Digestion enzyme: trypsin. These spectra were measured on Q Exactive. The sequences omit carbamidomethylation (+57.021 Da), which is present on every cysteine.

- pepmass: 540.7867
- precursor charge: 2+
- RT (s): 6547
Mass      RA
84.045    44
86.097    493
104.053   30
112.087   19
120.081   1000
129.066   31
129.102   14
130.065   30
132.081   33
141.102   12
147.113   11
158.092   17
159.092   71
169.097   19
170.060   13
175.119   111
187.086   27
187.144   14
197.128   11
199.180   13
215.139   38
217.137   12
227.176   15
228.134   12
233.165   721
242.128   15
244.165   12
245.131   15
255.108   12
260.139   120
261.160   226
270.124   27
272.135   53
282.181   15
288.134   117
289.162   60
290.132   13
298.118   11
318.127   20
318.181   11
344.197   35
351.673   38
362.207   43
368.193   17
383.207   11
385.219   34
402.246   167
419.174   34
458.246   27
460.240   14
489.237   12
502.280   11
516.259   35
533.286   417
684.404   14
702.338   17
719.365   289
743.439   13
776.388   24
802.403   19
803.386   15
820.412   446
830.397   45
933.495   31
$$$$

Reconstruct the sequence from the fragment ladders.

The precursor m/z of 540.7867 at charge 2+ translates to a neutral mass of 1079.559 Da.

Reading the y ions from the C-terminus, with water plus a proton (19.018) as the start:
y1 175.119: +156.101 = R
y2 289.162: +114.043 = N
y3 402.246: +113.084 = L/I
y4 533.286: +131.040 = M
y5 719.365: +186.079 = W
y6 820.412: +101.047 = T
y7 933.495: +113.083 = L/I
Remainder from the last y ion to MH+: 147.07 = F

Take a proton (1.007) as the start and read the b series from the N-terminus:
b2 261.160: +260.153 = a gap consistent with F + L/I
b3 362.207: +101.047 = T

Match: FLTWMLNR, calculated mass 1079.559 Da. The mass differences alone cannot distinguish L from I.

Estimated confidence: 0.99
Identified fragments: 120.08 (F immonium); 233.17 (a2); 86.10 (L/I immonium); 820.41 (y6); 533.29 (y4); 719.37 (y5); 261.16 (b2); 402.25 (y3); 260.14 (internal TW-CO); 288.13 (internal TW); 175.12 (y1); 159.09 (W immonium); 289.16 (y2); 272.14 (y2-NH3); 362.21 (b3); 351.67 (y5-NH3 2+); 215.14 (internal LT); 516.26 (y4-NH3); 344.20 (b3-H2O); 419.17 (internal TWM); 385.22 (y3-NH3); 933.50 (y7); 104.05 (M immonium); 270.12 (internal TW-H2O); 458.25 (y7-H2O 2+); 318.13 (internal WM); 802.40 (y6-H2O); 112.09 (R-NH3 immonium); 158.09 (y1-NH3); 702.34 (y5-NH3); 245.13 (internal ML); 803.39 (y6-NH3); 187.14 (internal LT-CO); 290.13 (internal WM-CO); 228.13 (internal LN); 217.14 (internal ML-CO); 197.13 (internal LT-H2O)